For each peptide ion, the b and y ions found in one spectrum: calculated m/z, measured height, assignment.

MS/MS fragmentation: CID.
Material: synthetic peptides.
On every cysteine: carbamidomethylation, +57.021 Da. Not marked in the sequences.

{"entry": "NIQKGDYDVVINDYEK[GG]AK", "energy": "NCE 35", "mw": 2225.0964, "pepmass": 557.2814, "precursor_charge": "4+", "msms": {"228.134": [7.0, "b2"], "356.193": [1.0, "b3"], "376.701": [5.0, "y5 2+"], "398.544": [2.0, "y9 3+"], "410.203": [2.0, "b7 2+"], "431.566": [2.0, "y10 3+"], "434.214": [2.0, "y6 2+"], "460.288": [6.0, "y3"], "467.717": [5.0, "b8 2+"], "469.909": [2.0, "y11 3+"], "484.288": [1.0, "b4"], "491.235": [8.0, "y7 2+"], "517.251": [11.0, "b9 2+"], "524.263": [5.0, "y12 3+"], "541.309": [4.0, "b5"], "547.777": [23.0, "y8 2+"], "566.785": [6.0, "b10 2+"], "589.330": [15.0, "y4"], "597.312": [20.0, "y9 2+"], "623.327": [4.0, "b11 2+"], "624.311": [7.0, "y15 3+"], "646.846": [5.0, "y10 2+"], "656.336": [4.0, "b6"], "666.997": [100.0, "y16 3+"], "670.325": [2.0, "b16 3+"], "680.349": [2.0, "b12 2+"], "694.004": [1.0, "b17 3+"], "704.359": [13.0, "y11 2+"], "737.862": [10.0, "b13 2+"], "752.394": [4.0, "y5"], "785.891": [2.0, "y12 2+"], "819.400": [2.0, "b7"], "867.421": [6.0, "y6"], "934.427": [4.0, "b8"], "981.464": [4.0, "y7"], "1033.495": [3.0, "b9"], "1094.548": [1.0, "y8"], "1132.563": [2.0, "b10"]}}

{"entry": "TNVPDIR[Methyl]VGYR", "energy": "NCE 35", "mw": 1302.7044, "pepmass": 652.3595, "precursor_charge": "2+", "msms": {"216.098": [9.0, "b2"], "315.166": [4.0, "b3"], "338.182": [1.0, "y2"], "389.240": [100.0, "y6 2+"], "395.204": [5.0, "y3"], "494.272": [9.0, "y4"], "495.280": [12.0, "y8 2+"], "527.246": [3.0, "b5"], "544.814": [5.0, "y9 2+"], "601.836": [2.0, "y10 2+"], "640.330": [2.0, "b6"], "777.473": [12.0, "y6"], "810.447": [3.0, "b7"], "892.500": [1.0, "y7"], "909.515": [1.0, "b8"], "989.553": [6.0, "y8"], "1129.600": [6.0, "b10"]}}

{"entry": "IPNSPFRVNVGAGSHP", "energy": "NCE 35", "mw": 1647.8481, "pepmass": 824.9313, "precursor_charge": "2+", "msms": {"397.183": [2.0, "y4"], "468.220": [1.0, "y5"], "497.265": [3.0, "y10 2+"], "525.242": [3.0, "y6"], "619.325": [1.0, "y12 2+"], "624.310": [3.0, "y7"], "655.354": [2.0, "b13 2+"], "662.841": [5.0, "y13 2+"], "719.863": [7.0, "y14 2+"], "738.353": [4.0, "y8"], "767.400": [100.0, "b15 2+"], "768.389": [12.0, "y15 2+"], "911.510": [2.0, "b8"], "1025.553": [2.0, "b9"], "1124.621": [7.0, "b10"], "1181.643": [4.0, "b11"], "1252.680": [5.0, "b12"], "1309.701": [4.0, "b13"], "1396.733": [11.0, "b14"]}}

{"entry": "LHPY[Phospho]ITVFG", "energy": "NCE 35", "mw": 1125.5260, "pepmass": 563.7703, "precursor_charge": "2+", "msms": {"223.108": [28.0, "y2"], "322.176": [2.0, "y3"], "423.224": [2.0, "y4"], "452.720": [16.0, "b7 2+"], "507.228": [2.0, "y8 2+"], "526.254": [95.0, "b8 2+"], "536.308": [2.0, "y5"], "704.317": [2.0, "b5"], "779.338": [2.0, "y6"], "805.364": [3.0, "b6"], "904.433": [100.0, "b7"]}}

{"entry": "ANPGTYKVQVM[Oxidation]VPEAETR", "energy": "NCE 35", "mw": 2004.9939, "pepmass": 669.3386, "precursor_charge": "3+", "msms": {"276.167": [6.0, "y2"], "351.674": [16.0, "y6 2+"], "401.209": [2.0, "y7 2+"], "405.209": [1.0, "y3"], "474.726": [5.0, "y8 2+"], "476.246": [5.0, "y4"], "480.251": [2.0, "b9 2+"], "524.261": [6.0, "y9 2+"], "529.785": [6.0, "b10 2+"], "588.290": [4.0, "y10 2+"], "603.303": [16.0, "b11 2+"], "604.273": [7.0, "b6"], "605.289": [7.0, "y5"], "637.824": [7.0, "y11 2+"], "652.837": [45.0, "b12 2+"], "701.872": [2.0, "y12 2+"], "702.342": [100.0, "y6"], "732.367": [7.0, "b7"], "765.885": [2.0, "b14 2+"], "801.410": [19.0, "y7"], "831.436": [8.0, "b8"], "833.927": [1.0, "y14 2+"], "865.925": [7.0, "b16 2+"], "910.964": [2.0, "y16 2+"], "916.448": [4.0, "b17 2+"], "948.445": [12.0, "y8"], "959.495": [7.0, "b9"], "1047.514": [4.0, "y9"], "1058.563": [4.0, "b10"], "1205.598": [1.0, "b11"], "1304.667": [5.0, "b12"]}}

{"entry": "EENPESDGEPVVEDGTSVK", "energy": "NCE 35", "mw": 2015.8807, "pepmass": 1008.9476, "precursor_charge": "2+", "msms": {"491.282": [5.0, "y5"], "599.231": [2.0, "b5"], "606.309": [9.0, "y6"], "686.263": [2.0, "b6"], "735.352": [24.0, "y7"], "801.290": [7.0, "b7"], "822.884": [41.0, "y16 2+"], "834.420": [19.0, "y8"], "858.311": [3.0, "b8"], "879.905": [20.0, "y17 2+"], "933.489": [2.0, "y9"], "987.354": [33.0, "b9"], "1030.542": [100.0, "y10"], "1159.584": [5.0, "y11"], "1183.475": [8.0, "b11"], "1216.606": [20.0, "y12"], "1282.543": [10.0, "b12"], "1331.633": [10.0, "y13"], "1411.586": [4.0, "b13"], "1418.665": [13.0, "y14"], "1526.613": [3.0, "b14"], "1644.760": [10.0, "y16"], "1684.682": [1.0, "b16"], "1870.782": [2.0, "b18"]}}

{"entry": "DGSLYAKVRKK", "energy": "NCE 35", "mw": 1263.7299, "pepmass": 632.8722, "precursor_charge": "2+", "msms": {"260.088": [4.3, "b3"], "373.172": [2.2, "b4"], "431.309": [8.7, "y3"], "446.790": [8.7, "y7 2+"], "495.772": [6.5, "b9 2+"], "503.332": [13.0, "y8 2+"], "530.377": [15.2, "y4"], "536.235": [4.3, "b5"], "546.848": [6.5, "y9 2+"], "559.819": [69.6, "b10 2+"], "575.359": [100.0, "y10 2+"], "607.272": [8.7, "b6"], "658.472": [13.0, "y5"], "729.509": [26.1, "y6"], "834.436": [4.3, "b8"], "892.573": [19.6, "y7"], "990.537": [6.5, "b9"], "1118.632": [6.5, "b10"]}}

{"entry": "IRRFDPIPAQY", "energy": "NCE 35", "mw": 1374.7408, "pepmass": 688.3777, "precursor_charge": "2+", "msms": {"270.192": [2.0, "b2"], "310.140": [10.0, "y2"], "344.698": [4.0, "b5 2+"], "381.177": [2.0, "y3"], "426.294": [14.0, "b3"], "449.767": [2.0, "b7 2+"], "478.230": [100.0, "y4"], "498.293": [2.0, "b8 2+"], "533.811": [4.0, "b9 2+"], "573.362": [7.0, "b4"], "591.314": [21.0, "y5"], "597.841": [17.0, "b10 2+"], "631.836": [5.0, "y10 2+"], "785.442": [2.0, "b6"], "898.526": [11.0, "b7"], "1106.563": [2.0, "y9"]}}

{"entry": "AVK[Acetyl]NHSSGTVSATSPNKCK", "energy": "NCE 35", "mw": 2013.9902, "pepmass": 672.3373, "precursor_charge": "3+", "msms": {"218.123": [5.8, "y3 2+"], "228.134": [7.0, "b4 2+"], "275.144": [1.2, "y4 2+"], "296.664": [9.3, "b5 2+"], "307.143": [4.7, "y2"], "323.671": [5.8, "y5 2+"], "340.180": [20.9, "b6 2+"], "341.218": [18.6, "b3"], "367.187": [10.5, "y6 2+"], "412.206": [10.5, "b8 2+"], "417.711": [17.4, "y7 2+"], "435.238": [4.7, "y3"], "453.229": [32.6, "y8 2+"], "455.261": [8.1, "b4"], "462.730": [3.5, "b9 2+"], "496.745": [30.2, "y9 2+"], "546.279": [14.0, "y10 2+"], "549.281": [11.6, "y4"], "555.781": [10.5, "b11 2+"], "591.299": [26.7, "b12 2+"], "592.320": [17.4, "b5"], "625.314": [18.6, "y12 2+"], "641.823": [32.6, "b13 2+"], "646.334": [89.6, "y5"], "679.352": [2.3, "b6"], "685.339": [4.7, "b14 2+"], "712.346": [25.6, "y14 2+"], "733.366": [41.9, "y6"], "766.384": [9.3, "b7"], "780.875": [48.8, "y15 2+"], "790.887": [7.0, "b16 2+"], "823.406": [26.7, "b8"], "834.414": [77.9, "y7"], "837.897": [100.0, "y16 2+"], "854.934": [16.3, "b17 2+"], "905.451": [23.3, "y8"], "922.950": [44.2, "y17 2+"], "924.453": [30.2, "b9"], "934.950": [39.6, "b18 2+"], "972.484": [12.8, "y18 2+"], "992.483": [36.1, "y9"], "1023.522": [11.6, "b10"], "1091.551": [3.5, "y10"], "1110.554": [4.7, "b11"], "1181.591": [4.7, "b12"], "1192.599": [2.3, "y11"], "1282.639": [8.1, "b13"], "1369.671": [3.5, "b14"], "1580.766": [1.2, "b16"]}}

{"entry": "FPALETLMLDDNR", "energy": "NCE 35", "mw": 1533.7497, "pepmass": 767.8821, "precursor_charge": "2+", "msms": {"245.128": [6.0, "b2"], "289.162": [47.0, "y2"], "316.166": [12.0, "b3"], "382.174": [1.0, "y6 2+"], "404.189": [23.0, "y3"], "429.250": [15.0, "b4"], "489.240": [1.0, "y8 2+"], "519.216": [43.0, "y4"], "553.761": [2.0, "y9 2+"], "558.292": [25.0, "b5"], "632.300": [61.0, "y5"], "645.822": [1.0, "y11 2+"], "659.340": [13.0, "b6"], "694.348": [38.0, "y12 2+"], "763.340": [9.0, "y6"], "772.424": [6.0, "b7"], "876.424": [49.0, "y7"], "903.464": [18.0, "b8"], "977.472": [100.0, "y8"], "1016.549": [16.0, "b9"], "1106.515": [85.0, "y9"], "1131.575": [21.0, "b10"], "1219.599": [34.0, "y10"], "1246.602": [32.0, "b11"], "1290.636": [34.0, "y11"], "1360.645": [2.0, "b12"], "1387.689": [2.0, "y12"]}}

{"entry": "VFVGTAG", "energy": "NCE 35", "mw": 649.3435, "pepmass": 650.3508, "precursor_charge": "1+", "msms": {"247.144": [5.0, "b2"], "305.146": [4.0, "y4"], "346.213": [5.0, "b3"], "403.234": [5.0, "b4"], "404.214": [31.0, "y5"], "504.282": [28.0, "b5"], "551.282": [4.0, "y6"], "575.319": [100.0, "b6"]}}

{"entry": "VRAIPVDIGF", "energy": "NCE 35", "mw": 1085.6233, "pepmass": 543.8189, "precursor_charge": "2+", "msms": {"166.086": [22.0, "y1"], "223.108": [26.0, "y2"], "336.192": [9.0, "y3"], "376.227": [5.0, "b7 2+"], "432.769": [39.0, "b8 2+"], "440.298": [78.0, "b4"], "451.219": [7.0, "y4"], "461.279": [100.0, "b9 2+"], "494.285": [23.0, "y9 2+"], "537.351": [1.0, "b5"], "636.419": [14.0, "b6"], "647.340": [68.0, "y6"], "751.446": [24.0, "b7"], "864.530": [56.0, "b8"], "921.552": [50.0, "b9"]}}